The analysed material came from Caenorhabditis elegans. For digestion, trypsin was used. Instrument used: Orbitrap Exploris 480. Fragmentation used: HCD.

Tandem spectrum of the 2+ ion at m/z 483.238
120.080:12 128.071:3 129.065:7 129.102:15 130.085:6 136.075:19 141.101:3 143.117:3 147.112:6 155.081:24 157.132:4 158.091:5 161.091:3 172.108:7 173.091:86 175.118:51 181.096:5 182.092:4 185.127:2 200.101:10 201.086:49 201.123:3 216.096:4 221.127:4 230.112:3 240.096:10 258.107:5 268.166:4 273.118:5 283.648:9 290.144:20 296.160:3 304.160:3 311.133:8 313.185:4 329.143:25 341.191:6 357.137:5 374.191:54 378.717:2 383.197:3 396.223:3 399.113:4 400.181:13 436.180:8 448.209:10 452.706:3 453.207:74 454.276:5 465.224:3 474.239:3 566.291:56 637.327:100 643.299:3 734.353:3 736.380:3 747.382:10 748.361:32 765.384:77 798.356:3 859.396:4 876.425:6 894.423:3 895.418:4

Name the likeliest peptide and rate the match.
AEQAIYDR (confidence 99%)

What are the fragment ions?
175.12 = y1+ +R; 290.14 = y2+ +D; 453.21 = y3+ +Y; 566.29 = y4+ +I; 283.65 = y4++; 637.33 = y5+ +A; 765.38 = y6+ +Q; 383.20 = y6++; 894.42 = y7+ +E; 201.09 = b2+ +AE; 329.14 = b3+ +Q; 400.18 = b4+ +A; 158.09 = y1-NH3+; 273.12 = y2-NH3+; 436.18 = y3-NH3+; 747.38 = y6-H2O+; 748.36 = y6-NH3+; 374.19 = y6-H2O++; 311.13 = b3-H2O+; 173.09 = a2+; 157.13 = int AI-CO; 172.11 = int QA-CO; 185.13 = int AI; 200.10 = int QA; 230.11 = int EQ-CO; 240.10 = int EQ-H2O; 258.11 = int EQ; 313.19 = int QAI; 136.08 = imm. Y

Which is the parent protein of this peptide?
SUMO-activating enzyme subunit aos-1 (aos-1, Q17820), residues 6 to 13.

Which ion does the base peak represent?
Assignment for m/z 637.327: y5+, i.e. the last 5 residues (AIYDR), charge 1+.

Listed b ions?
b2, b3 and b4.

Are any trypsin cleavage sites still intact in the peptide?
None present.